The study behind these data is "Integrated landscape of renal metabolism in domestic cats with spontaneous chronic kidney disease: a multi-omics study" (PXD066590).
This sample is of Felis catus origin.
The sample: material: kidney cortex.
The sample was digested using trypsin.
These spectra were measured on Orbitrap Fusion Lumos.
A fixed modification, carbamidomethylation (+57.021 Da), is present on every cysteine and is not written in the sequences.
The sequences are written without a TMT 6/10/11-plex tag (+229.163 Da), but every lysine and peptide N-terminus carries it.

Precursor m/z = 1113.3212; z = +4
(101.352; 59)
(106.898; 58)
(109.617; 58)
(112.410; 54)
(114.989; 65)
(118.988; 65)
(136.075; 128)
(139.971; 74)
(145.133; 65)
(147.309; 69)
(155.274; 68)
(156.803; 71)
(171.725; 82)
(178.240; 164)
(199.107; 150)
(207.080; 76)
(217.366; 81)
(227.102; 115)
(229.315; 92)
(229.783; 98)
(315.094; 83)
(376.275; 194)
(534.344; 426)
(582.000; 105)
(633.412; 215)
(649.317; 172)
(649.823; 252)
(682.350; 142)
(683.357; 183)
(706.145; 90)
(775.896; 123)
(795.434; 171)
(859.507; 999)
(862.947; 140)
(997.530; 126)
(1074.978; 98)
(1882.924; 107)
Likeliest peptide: HEWITTENGIGTVGISNFAQEALGDVVYCSLPEVGTK (90%)
Mods: only the fixed ones | Theoretical neutral mass: 4449.2568 Da | Precursor mass error: -0.3 ppm | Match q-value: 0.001 | From protein: Glycine cleavage system H protein (GCSH, A0ABI7WT39) | Precursor neutral mass: 4449.256 Da
Marked peaks: imm Y at 136.08, internal PE-CO at 199.11, internal PE at 227.10, y1+ at 376.28, y3+ at 534.34, y4+ at 633.41, b9++ at 649.32, b9++ isotope at 649.82, b3+ at 682.35, b12-H2O++ at 775.90, b4+ at 795.43, y6+ at 859.51, b14++ at 862.95, b6+ at 997.53